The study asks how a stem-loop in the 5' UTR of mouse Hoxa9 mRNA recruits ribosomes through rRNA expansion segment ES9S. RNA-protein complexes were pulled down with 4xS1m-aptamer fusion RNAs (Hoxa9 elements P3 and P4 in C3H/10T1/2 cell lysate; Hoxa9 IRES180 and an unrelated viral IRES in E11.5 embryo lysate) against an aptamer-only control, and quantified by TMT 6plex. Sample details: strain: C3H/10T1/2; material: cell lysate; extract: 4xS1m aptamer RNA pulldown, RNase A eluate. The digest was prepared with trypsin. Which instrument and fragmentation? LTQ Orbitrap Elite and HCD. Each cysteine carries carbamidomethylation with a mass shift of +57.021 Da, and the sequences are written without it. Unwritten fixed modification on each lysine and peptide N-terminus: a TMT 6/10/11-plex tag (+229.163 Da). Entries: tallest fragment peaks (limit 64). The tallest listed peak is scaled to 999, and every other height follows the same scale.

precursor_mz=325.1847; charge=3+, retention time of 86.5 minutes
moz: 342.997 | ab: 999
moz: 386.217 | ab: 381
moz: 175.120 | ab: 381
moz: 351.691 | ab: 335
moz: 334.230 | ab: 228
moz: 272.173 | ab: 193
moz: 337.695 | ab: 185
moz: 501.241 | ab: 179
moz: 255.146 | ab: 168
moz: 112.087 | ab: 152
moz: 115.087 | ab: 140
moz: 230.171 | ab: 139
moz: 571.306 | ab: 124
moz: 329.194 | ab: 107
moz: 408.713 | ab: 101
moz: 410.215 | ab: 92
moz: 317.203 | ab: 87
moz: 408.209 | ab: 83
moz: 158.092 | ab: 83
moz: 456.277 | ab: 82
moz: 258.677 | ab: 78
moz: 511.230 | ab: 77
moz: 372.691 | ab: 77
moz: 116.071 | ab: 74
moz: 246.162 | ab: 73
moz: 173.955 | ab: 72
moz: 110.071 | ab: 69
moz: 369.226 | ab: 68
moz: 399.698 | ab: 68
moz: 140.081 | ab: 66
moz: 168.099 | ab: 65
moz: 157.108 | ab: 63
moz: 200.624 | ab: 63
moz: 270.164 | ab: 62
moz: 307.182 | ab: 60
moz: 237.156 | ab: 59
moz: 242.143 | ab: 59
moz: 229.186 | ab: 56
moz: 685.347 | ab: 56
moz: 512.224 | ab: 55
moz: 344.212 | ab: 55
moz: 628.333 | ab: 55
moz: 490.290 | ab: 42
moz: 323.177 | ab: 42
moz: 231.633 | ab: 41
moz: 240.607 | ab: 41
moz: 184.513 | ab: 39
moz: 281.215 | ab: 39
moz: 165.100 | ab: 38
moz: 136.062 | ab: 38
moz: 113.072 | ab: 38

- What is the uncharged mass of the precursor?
  Computed: 972.532 Da. Method: (m/z − 1.00728) × 3.

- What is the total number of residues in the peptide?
  Length: 7 residues.

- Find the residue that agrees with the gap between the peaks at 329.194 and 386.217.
  Measured gap 57.023 versus residue mass 57.021: a match to glycine (G).

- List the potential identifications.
  SRDGGPR 0.99

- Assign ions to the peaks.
  112.087 [R-17 immonium], 157.108 [y1-18], 158.092 [y1-17], 165.100 [y3^2], 175.120 [y1], 230.171 [intact tag], 237.156 [b2^2], 255.146 [y2-17], 272.173 [y2], 317.203 [b1], 323.177 [b4^2], 329.194 [y3], 351.691 [b5^2], 386.217 [y4], 456.277 [b2-17], 501.241 [y5], 571.306 [b3-17], 628.333 [b4-17], 685.347 [b5-17]

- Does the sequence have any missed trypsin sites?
  Cleavage did not occur after R2; the total is 1.